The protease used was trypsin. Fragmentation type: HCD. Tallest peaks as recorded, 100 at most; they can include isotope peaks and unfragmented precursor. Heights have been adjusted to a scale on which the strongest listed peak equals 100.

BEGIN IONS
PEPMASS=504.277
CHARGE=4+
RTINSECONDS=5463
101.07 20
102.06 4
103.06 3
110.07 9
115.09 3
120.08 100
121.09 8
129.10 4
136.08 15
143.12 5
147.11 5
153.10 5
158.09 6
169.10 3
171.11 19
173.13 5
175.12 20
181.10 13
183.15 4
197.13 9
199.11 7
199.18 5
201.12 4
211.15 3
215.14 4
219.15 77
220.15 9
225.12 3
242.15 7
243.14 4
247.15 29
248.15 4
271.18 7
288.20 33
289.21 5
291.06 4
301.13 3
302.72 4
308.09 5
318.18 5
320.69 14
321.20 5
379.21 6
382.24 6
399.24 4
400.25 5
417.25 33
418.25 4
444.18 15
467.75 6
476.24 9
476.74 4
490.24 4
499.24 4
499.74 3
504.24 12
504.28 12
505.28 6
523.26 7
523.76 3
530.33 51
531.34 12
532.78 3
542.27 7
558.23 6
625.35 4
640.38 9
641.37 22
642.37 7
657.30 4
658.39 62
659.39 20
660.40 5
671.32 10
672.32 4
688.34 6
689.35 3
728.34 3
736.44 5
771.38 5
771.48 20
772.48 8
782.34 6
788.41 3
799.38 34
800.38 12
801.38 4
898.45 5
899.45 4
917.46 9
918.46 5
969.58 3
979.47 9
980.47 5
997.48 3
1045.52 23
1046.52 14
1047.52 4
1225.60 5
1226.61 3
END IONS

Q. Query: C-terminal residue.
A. Arginine, i.e. R.

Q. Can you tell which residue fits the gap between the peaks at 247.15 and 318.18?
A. The gap is 71.03, which matches alanine (A), residue mass 71.04.

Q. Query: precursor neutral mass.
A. Mass (neutral) 2013.079 Da, computed as (m/z − 1.00728) × 4.

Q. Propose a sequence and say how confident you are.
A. FVAAVHYEQPTIQIELR (very strong)

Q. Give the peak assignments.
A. 101.07 = Imm-Q, 102.06 = Imm-E, 110.07 = Imm-H, 120.08 = Imm-F, 121.09 = Imm-F 13C, 136.08 = Imm-Y, 143.12 = internal VA-CO, 158.09 = y_1-NH3, 171.11 = internal VA, 175.12 = y_1, 181.10 = internal PT-H2O, 197.13 = internal TI-H2O, 199.11 = internal PT, 215.14 = internal TI, 219.15 = a_2, 220.15 = a_2 13C, 225.12 = internal IE-H2O, 242.15 = internal IQ, 243.14 = internal IE, 247.15 = b_2, 248.15 = b_2 13C, 271.18 = y_2-NH3, 288.20 = y_2, 289.21 = y_2 13C, 301.13 = internal HY, 318.18 = b_3, 320.69 = y_5-H2O++, 321.20 = y_5-H2O++ 13C, 379.21 = internal AAVH, 399.24 = y_3-H2O, 417.25 = y_3, 418.25 = y_3 13C, 523.26 = b_9++, 523.76 = b_9++ 13C, 530.33 = y_4, 531.34 = y_4 13C, 558.23 = internal HYEQ, 625.35 = b_6, 640.38 = y_5-H2O, 641.37 = y_5-NH3, 642.37 = y_5-NH3 13C, 658.39 = y_5, 659.39 = y_5 13C, 660.40 = y_5 13C2, 771.48 = y_6, 772.48 = y_6 13C, 788.41 = b_7, 917.46 = b_8, 918.46 = b_8 13C, 969.58 = y_8, 1045.52 = b_9, 1046.52 = b_9 13C, 1047.52 = b_9 13C2, 1225.60 = b_11-H2O, 1226.61 = b_11-H2O 13C

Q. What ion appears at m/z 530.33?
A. m/z 530.33: y_4, the last 4 residues (IELR), charge 1+.

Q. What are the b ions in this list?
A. b2, b3, b6, b7, b8 and b9.